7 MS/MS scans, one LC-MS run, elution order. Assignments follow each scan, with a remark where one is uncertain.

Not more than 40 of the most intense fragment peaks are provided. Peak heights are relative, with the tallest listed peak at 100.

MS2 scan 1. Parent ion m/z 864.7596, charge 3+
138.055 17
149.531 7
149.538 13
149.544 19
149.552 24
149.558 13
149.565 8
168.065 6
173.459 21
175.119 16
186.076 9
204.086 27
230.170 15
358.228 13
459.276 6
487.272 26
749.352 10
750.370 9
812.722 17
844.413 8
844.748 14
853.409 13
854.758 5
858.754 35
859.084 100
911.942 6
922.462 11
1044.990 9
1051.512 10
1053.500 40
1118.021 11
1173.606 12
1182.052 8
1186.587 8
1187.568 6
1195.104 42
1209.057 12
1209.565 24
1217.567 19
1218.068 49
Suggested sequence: (tmt)-QEPWHGENAK(tmt)GESGQSTNR and a sodium ion in place of a proton (+21.982 Da), position not fixed by the fragments (confidence 40%)
Assignments: 175.119 [y1], 230.170 [whole tag], 358.228 [b1], 459.276 [a2], 487.272 [b2], 749.352 [y7], 858.754 [prec-H2O 3+], 859.084 [prec-NH3 3+], 911.942 [y15 2+], 922.462 [b12 2+], 1044.990 [y17-NH3 2+], 1053.500 [y17 2+], 1118.021 [y18 2+], 1209.565 [b18 2+]

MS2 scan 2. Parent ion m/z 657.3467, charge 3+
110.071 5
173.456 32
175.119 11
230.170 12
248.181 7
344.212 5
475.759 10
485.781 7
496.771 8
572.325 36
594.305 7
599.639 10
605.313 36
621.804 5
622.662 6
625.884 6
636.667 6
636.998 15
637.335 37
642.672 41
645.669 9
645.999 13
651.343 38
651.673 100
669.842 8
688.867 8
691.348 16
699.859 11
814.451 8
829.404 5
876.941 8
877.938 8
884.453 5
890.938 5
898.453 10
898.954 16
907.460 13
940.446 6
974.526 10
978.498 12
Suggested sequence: no peptide assigned

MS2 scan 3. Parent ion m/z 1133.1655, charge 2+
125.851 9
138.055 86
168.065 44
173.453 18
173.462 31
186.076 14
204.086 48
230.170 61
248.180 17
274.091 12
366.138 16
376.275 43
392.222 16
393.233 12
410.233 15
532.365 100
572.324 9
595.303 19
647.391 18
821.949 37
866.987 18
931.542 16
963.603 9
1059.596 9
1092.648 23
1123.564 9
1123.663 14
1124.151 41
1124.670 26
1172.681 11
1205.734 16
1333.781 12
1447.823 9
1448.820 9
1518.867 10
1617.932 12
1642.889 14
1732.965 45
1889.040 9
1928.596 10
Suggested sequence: (tmt)-YVNK(tmt)EIQNAVN(deam)GVK(tmt) selected as M+1 (confidence 90%)
Share of listed intensity explained: 52%
Species: Homo sapiens
Stretches of unproven order: V2-K4, G12-V13
Assignments: 230.170 [whole tag], 376.275 [y1], 393.233 [b1], 532.365 [y3], 647.391 [y4], 866.987 [b11 2+], 931.542 [y7], 963.603 [b4], 1059.596 [y8], 1092.648 [b5], 1123.663 [prec-H2O 2+], 1124.151 [prec-NH3 2+], 1172.681 [y9], 1205.734 [b6], 1333.781 [b7], 1447.823 [b8], 1448.820 [b8 iso1], 1518.867 [b9], 1617.932 [b10], 1732.965 [b11], 1889.040 [b13]

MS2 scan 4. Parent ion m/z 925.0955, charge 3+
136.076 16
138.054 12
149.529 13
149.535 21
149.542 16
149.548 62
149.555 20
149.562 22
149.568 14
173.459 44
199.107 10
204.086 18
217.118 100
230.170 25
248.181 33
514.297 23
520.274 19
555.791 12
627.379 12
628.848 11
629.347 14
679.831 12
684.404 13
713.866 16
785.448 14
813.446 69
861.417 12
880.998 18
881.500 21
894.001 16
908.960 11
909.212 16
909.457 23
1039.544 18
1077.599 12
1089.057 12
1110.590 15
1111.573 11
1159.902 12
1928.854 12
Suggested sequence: (tmt)-FHLGEPEASTQFM(ox)TQNYQDSPT (confidence 90%)
Share of listed intensity explained: 43%
Species: Homo sapiens
Stretches of unproven order: F1-H2, P6-E7, S9-Q11, F12-S20, P21-T22
Assignments: 136.076 [immonium Y], 199.107 [y2-H2O], 217.118 [y2], 230.170 [whole tag], 514.297 [b2], 520.274 [b7 2+], 555.791 [b8 2+], 627.379 [b3], 684.404 [b4], 713.866 [b11 2+], 785.448 [a5], 813.446 [b5], 1039.544 [b7], 1110.590 [b8]

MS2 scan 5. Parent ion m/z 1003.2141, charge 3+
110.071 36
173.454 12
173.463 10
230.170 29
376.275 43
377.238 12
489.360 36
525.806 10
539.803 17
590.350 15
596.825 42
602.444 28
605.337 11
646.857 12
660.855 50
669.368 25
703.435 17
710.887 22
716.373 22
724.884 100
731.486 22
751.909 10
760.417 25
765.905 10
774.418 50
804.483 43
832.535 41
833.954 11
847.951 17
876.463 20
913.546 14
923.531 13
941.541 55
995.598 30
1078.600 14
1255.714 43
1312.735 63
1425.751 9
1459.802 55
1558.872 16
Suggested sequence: (tmt)-FVNLTHHNQQVFGPYYTEILK(tmt) selected as M+1 (confidence 99%)
Share of listed intensity explained: 86%
Species: Homo sapiens
Stretches of unproven order: V2-N3, P14-Y15
Assignments: 110.071 [immonium H], 230.170 [whole tag], 376.275 [y1], 377.238 [b1], 489.360 [y2], 539.803 [b7 2+], 590.350 [b3], 596.825 [b8 2+], 602.444 [y3], 660.855 [b9 2+], 703.435 [b4], 716.373 [b10-NH3 2+], 724.884 [b10 2+], 731.486 [y4], 765.905 [b11-NH3 2+], 774.418 [b11 2+], 804.483 [b5], 832.535 [y5], 847.951 [b12 2+], 876.463 [b13 2+], 913.546 [a6], 923.531 [b6-H2O], 941.541 [b6], 995.598 [y6], 1078.600 [b7], 1255.714 [y8], 1312.735 [y9], 1459.802 [y10], 1558.872 [y11]

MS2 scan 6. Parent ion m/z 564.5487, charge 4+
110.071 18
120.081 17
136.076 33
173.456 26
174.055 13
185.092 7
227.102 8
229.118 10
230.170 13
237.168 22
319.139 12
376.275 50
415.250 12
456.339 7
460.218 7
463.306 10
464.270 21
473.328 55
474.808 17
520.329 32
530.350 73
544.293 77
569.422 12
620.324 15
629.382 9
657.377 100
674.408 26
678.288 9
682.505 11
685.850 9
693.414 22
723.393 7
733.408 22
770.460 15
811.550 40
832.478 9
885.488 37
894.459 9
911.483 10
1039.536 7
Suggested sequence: (tmt)-NAELIDPSFQW(diox)YGPK(tmt) (confidence 90%)
Share of listed intensity explained: 66%
Species: Homo sapiens
Stretches of unproven order: N1-A2, P7-F9
Assignments: 120.081 [immonium F], 136.076 [immonium Y], 185.092 [int. PS], 229.118 [int. ID], 230.170 [whole tag], 237.168 [y2 2+], 376.275 [y1], 415.250 [b2], 460.218 [int. PSFQ], 473.328 [y2], 530.350 [y3], 544.293 [b3], 629.382 [a4], 657.377 [b4], 678.288 [int. PSFQW(diox)], 685.850 [y9 2+], 693.414 [y4], 770.460 [b5], 885.488 [b6], 894.459 [y5-NH3], 911.483 [y5], 1039.536 [y6]

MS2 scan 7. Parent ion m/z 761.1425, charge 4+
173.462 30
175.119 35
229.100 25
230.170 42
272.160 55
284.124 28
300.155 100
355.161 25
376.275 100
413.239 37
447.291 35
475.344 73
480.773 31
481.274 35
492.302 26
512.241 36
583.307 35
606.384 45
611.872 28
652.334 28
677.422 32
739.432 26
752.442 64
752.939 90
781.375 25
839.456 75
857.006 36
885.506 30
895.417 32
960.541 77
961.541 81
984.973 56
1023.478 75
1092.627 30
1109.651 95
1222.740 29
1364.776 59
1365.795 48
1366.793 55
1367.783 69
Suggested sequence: (tmt)-VYC(cam)ENQPMLPIGLSDIPGEAMVK(tmt) + a sodium ion in place of a proton (+21.982 Da) (site open) (confidence 90%)
Species: Homo sapiens
Assignments: 230.170 [whole tag], 284.124 [int. PGE], 355.161 [int. PGEA], 376.275 [y1], 475.344 [y2], 480.773 [y7 2+], 481.274 [y7 2+ iso1], 492.302 [b2], 606.384 [y3], 652.334 [b3], 677.422 [y4], 781.375 [b4], 839.456 [y14 2+], 895.417 [b5], 960.541 [y7], 961.541 [y7 iso1], 1023.478 [b6]

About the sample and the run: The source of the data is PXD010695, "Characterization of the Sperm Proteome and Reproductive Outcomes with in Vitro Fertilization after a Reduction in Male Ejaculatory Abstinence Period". Taxonomy: Homo sapiens. Experimental condition: material: sperm from semen; clinical group: normal. Proteins were cut into peptides with trypsin. Fragmentation by HCD; spectra measured on Orbitrap Fusion.